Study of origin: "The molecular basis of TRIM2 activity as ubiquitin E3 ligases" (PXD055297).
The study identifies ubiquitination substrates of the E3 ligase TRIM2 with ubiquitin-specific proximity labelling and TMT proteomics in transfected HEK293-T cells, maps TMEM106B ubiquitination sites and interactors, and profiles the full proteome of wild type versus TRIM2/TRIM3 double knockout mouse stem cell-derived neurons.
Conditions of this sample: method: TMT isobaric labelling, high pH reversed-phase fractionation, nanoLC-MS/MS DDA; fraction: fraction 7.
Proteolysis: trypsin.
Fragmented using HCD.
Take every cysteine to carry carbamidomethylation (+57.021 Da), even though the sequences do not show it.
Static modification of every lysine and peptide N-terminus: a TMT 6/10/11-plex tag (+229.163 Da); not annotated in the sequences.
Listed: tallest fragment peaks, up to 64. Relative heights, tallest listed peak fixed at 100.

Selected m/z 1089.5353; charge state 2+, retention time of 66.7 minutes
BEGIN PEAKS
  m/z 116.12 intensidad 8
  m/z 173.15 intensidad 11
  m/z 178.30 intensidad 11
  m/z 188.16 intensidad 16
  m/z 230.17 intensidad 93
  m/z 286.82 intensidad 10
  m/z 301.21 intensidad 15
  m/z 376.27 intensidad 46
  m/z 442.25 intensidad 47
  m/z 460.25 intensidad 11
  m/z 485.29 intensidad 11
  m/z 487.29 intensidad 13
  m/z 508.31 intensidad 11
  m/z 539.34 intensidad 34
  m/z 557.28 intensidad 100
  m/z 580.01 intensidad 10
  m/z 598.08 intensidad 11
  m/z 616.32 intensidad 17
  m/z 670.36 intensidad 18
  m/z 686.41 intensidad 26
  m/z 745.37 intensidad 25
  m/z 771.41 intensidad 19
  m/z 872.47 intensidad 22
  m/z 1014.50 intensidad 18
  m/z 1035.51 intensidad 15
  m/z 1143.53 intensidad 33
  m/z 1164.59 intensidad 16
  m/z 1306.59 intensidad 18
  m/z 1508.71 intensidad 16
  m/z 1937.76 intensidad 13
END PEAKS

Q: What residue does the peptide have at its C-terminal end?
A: K, lysine.

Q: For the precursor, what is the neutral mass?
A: It is 2177.056 Da, since (m/z − 1.00728) × 2 gives that value.

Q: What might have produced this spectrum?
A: PDDITNEEYGEFYK, 0.99

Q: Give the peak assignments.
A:
mz,ion
230.17,intact tag
376.27,y1
442.25,b2
539.34,y2
557.28,b3
670.36,b4
686.41,y3
771.41,b5
872.47,y5
1014.50,b7
1035.51,y6
1143.53,b8
1164.59,y7
1306.59,b9
1508.71,y10

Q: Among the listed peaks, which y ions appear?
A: y1, y2, y3, y5, y6, y7 and y10.